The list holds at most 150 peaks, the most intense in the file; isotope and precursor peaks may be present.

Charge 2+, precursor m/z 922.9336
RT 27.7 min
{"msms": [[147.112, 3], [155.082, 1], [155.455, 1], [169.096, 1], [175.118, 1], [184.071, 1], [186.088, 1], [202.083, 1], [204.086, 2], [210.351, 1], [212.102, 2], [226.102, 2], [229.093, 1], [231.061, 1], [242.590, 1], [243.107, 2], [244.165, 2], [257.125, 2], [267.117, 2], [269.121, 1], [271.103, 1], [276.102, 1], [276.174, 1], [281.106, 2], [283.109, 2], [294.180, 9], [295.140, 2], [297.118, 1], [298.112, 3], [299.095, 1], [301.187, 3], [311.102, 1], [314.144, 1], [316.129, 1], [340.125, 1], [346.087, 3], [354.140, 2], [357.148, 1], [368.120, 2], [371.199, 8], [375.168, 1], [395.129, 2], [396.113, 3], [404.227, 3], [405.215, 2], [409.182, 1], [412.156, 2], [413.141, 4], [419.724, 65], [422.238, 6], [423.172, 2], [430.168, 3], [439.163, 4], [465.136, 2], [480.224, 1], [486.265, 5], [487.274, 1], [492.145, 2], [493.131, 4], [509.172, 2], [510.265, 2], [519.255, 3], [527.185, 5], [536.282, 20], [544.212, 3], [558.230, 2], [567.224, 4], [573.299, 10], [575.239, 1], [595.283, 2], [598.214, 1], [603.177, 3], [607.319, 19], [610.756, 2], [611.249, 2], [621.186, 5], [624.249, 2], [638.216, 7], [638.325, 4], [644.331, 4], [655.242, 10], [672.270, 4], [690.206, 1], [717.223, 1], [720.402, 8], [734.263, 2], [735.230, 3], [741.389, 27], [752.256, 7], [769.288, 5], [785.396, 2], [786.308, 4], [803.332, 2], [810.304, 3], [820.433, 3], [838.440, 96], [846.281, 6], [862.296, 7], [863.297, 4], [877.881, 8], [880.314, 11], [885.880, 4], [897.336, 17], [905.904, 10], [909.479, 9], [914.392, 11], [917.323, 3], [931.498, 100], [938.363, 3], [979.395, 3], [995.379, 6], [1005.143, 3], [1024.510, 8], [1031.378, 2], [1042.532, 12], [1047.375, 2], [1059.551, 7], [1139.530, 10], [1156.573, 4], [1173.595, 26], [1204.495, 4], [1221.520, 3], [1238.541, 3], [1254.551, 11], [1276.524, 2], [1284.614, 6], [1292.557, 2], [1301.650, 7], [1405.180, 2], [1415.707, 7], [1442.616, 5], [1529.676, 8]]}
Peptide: GGSNNNQNQPNLANQFK
Certainty: high
Formula: C75H117N27O28; Calculated mass: 1843.8561 Da; Share of listed intensity explained: 41%; Backbone bonds with an ion: 13 of 16; Neutral mass: 1843.853 Da; Order taken from the database: G1-S3, P10-N11
What each peak is:
931.498	y8
1173.595	y10
536.282	y4
607.319	y5
897.336	b9-NH3
1042.532	y9-NH3
655.242	b7-NH3
294.180	y2
720.402	y6
1415.707	y12
1301.650	y11
1059.551	y9
1284.614	y11-NH3
422.238	y3
527.185	b6-NH3
769.288	b8-NH3
413.141	b5-NH3
672.270	b7
638.325	internal PNLANQ
786.308	b8
1156.573	y10-NH3
544.212	b6
147.112	y1
430.168	b5
519.255	y4-NH3
1221.520	b12-NH3
1238.541	b12
404.227	y3-H2O
298.112	b4-H2O
1292.557	b13-NH3
510.265	internal PNLAN
405.215	y3-NH3
212.102	internal PN
412.156	b5-H2O
243.107	internal NQ
229.093	internal NN
202.083	b3
357.148	internal NNQ
316.129	b4
314.144	internal ANQ
184.071	b3-H2O
299.095	b4-NH3
186.088	internal AN

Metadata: Sample source (organism): Arabidopsis thaliana. Experimental condition: material: cell suspension culture; extract: GSrhino affinity purification, on-bead digest. The proteins were cleaved with trypsin. Instrument of acquisition: Q Exactive.